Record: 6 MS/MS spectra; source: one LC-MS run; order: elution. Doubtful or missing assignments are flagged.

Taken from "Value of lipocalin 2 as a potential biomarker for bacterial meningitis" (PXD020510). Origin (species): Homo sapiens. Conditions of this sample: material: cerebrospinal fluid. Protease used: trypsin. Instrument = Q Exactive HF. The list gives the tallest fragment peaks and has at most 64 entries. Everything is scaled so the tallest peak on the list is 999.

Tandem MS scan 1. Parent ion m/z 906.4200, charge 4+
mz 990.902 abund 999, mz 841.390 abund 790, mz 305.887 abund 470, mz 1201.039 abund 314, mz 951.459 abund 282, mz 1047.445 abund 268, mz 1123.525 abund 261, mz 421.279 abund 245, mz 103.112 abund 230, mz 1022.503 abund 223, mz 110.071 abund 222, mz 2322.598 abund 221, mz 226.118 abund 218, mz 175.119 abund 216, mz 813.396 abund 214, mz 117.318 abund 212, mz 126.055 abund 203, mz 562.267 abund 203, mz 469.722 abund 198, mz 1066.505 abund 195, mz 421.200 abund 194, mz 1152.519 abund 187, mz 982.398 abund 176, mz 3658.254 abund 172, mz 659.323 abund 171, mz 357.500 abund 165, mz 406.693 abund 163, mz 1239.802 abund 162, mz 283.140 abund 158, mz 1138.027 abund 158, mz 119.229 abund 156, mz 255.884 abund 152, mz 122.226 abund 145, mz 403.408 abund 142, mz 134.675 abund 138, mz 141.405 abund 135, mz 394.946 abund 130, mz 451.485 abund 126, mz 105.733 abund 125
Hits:
#1 DHSHGPPLPQGPPPLLPMSCSSCQHATFGTNGAQR | low, 60%
#2 anything else | low, 40%
Marked peaks: 841.390 b8+, 951.459 y9+, 1123.525 b11+, 421.279 internal-PPLL, 1022.503 y10+, 110.071 Imm-H, 175.119 y1+, 813.396 a8+, 562.267 b11++, 469.722 b9++, 1066.505 b10+, 421.200 b8++, 659.323 b13++, 283.140 internal-PQG

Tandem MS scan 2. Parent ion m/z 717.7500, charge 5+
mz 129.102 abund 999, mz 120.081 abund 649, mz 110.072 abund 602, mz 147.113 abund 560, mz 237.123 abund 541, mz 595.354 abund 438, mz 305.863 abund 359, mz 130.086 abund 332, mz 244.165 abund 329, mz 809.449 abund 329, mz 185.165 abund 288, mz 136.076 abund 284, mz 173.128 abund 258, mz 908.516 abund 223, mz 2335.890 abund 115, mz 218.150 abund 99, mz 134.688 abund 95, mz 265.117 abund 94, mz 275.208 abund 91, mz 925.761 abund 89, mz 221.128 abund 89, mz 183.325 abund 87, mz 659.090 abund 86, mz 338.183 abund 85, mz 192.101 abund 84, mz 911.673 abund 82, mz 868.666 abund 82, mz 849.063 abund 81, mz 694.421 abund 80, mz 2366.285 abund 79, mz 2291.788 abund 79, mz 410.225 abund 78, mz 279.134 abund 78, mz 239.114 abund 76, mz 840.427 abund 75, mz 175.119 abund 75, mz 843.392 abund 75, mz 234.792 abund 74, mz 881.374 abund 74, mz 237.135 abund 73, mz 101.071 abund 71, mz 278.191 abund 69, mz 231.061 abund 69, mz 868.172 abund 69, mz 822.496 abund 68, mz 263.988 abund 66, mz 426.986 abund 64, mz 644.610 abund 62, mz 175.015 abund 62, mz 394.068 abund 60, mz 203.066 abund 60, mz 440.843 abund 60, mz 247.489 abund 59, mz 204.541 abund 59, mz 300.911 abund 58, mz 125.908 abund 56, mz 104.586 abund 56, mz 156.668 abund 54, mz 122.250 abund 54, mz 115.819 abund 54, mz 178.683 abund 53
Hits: unknown

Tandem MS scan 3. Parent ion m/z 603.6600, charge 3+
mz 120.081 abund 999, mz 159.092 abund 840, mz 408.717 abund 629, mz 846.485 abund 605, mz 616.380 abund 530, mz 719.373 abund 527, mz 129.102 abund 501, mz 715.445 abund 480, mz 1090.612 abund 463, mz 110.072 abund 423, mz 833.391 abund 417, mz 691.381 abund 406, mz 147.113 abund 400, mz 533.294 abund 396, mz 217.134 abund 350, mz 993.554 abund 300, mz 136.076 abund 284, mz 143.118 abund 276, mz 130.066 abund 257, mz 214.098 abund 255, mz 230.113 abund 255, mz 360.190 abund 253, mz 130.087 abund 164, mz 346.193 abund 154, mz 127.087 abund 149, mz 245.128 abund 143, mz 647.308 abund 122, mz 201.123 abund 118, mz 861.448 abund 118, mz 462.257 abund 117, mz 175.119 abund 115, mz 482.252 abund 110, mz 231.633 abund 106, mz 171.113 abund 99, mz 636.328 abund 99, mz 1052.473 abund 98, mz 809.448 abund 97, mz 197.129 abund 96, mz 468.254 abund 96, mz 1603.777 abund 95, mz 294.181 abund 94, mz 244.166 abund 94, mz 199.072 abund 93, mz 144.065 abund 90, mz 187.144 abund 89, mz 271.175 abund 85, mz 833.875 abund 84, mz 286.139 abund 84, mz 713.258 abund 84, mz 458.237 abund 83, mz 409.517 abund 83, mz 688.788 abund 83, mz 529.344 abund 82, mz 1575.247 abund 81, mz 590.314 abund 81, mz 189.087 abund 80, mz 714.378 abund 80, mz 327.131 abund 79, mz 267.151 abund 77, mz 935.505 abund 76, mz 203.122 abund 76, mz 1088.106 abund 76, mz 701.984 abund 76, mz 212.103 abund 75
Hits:
#1 ARPHAWPFMVSLQLR | fairly high, 90%
Modifications: none
Formula: C84H129N25O18S
Matched intensity: 59%
Taxon: Homo sapiens
Marked peaks: 120.081 Imm-F, 159.092 Imm-W, 408.717 b7++, 846.485 y7+, 616.380 y5+, 719.373 b6+, 715.445 y6+, 1090.612 y9+, 110.072 Imm-H, 691.381 a6+, 533.294 b5+, 217.134 internal-PF-CO, 993.554 y8+, 360.190 b6++, 245.128 internal-PF, 201.123 internal-SL, 462.257 b4+, 175.119 y1+, 482.252 b8++, 231.633 b4++, 271.175 y2-NH3+, 529.344 y4+, 267.151 b5++

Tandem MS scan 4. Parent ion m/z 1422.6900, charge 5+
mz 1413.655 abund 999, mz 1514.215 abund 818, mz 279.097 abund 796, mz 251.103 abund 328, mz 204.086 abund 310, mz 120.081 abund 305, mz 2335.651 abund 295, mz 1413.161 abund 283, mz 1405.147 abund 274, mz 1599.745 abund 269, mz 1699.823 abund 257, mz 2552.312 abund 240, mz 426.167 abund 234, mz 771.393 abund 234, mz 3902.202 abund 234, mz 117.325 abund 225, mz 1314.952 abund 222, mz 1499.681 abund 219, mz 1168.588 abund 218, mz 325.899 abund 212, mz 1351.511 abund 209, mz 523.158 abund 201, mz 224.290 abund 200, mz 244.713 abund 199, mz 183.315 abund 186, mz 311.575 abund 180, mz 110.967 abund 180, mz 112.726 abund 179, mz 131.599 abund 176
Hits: no confident match

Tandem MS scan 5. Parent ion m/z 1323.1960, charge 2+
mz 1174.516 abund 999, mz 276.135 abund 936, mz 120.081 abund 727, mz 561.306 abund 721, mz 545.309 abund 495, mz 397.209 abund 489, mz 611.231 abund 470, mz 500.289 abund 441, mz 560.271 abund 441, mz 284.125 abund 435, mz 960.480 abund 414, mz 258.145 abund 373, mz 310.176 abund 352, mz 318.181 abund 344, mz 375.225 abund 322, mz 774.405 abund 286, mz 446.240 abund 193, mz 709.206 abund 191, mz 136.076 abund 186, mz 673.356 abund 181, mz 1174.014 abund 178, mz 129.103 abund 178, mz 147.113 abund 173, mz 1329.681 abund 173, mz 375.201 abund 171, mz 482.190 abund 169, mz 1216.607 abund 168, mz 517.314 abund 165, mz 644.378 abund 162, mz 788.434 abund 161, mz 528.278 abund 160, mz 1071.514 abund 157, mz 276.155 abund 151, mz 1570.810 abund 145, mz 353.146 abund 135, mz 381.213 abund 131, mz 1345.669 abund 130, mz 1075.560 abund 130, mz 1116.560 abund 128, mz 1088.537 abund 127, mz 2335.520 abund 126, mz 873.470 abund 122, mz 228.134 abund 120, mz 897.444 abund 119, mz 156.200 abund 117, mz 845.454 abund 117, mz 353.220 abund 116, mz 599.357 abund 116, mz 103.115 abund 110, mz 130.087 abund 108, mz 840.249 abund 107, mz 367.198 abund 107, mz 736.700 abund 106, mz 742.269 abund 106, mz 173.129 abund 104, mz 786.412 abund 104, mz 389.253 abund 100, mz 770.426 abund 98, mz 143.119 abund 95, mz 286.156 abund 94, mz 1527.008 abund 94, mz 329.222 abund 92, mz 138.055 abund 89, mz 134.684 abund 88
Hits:
#1 GLFQVVSGGMVLQLQQGDQVWVEK | high, 99%
Modifications: none
Formula: C119H189N31O35S
Matched intensity: 43%
Taxon: Homo sapiens
Marked peaks: 120.081 Imm-F, 561.306 y4+, 545.309 b5+, 960.480 y8+, 258.145 y2-H2O+, 318.181 b3+, 375.225 y3+, 446.240 b4+, 129.103 y1-H2O+, 147.113 y1+, 1329.681 y11+, 375.201 internal-FQV, 1216.607 y10+, 517.314 a5+, 644.378 b6+, 788.434 b8+, 528.278 b5-NH3+, 1071.514 y9-NH3+, 276.155 y2+, 1570.810 y13+, 1075.560 b11+, 1088.537 y9+, 845.454 b9+, 130.087 y1-NH3+, 770.426 b8-H2O+, 143.119 a2+

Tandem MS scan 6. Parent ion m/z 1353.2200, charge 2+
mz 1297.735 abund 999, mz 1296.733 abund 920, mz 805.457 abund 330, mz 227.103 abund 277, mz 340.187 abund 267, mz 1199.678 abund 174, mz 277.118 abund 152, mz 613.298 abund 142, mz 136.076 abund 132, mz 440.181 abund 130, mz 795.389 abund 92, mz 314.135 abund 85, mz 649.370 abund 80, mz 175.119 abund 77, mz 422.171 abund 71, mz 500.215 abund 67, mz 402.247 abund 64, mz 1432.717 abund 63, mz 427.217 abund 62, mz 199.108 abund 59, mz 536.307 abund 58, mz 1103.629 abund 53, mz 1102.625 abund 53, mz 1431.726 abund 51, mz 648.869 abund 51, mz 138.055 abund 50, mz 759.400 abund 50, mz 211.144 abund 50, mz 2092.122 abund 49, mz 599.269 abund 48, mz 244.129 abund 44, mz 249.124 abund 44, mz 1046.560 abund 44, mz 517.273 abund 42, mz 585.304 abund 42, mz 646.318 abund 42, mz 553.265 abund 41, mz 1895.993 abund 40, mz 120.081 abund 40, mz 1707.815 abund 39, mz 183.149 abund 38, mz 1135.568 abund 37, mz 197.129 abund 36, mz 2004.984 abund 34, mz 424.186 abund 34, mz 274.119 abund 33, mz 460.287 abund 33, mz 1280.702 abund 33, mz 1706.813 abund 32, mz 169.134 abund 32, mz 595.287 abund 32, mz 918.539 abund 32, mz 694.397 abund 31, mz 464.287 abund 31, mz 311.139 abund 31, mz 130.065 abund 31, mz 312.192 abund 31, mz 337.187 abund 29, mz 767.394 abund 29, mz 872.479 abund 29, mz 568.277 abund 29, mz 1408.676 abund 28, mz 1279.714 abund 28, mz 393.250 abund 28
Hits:
#1 WSPELPVCAPIICPPPSIPTFATLR | fairly high, 90%
Taxon: Homo sapiens
Marked peaks: 1297.735 y12+ isotope, 1296.733 y12+, 805.457 y7+, 340.187 internal-PEL, 1199.678 y11+, 613.298 b5+, 314.135 internal-SPE, 649.370 y12++ isotope, 175.119 y1+, 500.215 b4+, 427.217 internal-SPEL, 536.307 internal-PELPV, 1103.629 y10+ isotope, 1102.625 y10+, 648.869 y12++, 585.304 a5+, 120.081 Imm-F, 274.119 b2+, 460.287 y4+, 595.287 b5-H2O+, 918.539 y8+, 312.192 internal-IPT, 1279.714 y12-NH3+
Looks chimeric with: EFYLFPTVFDENESLLLEDNIR [z=2] - 277.118 b2+, 402.247 y3+, 440.181 b3+, 517.273 y4+, 553.265 b4+, 646.318 y5+, 759.400 y6+, 872.479 y7+, 1706.813 y14+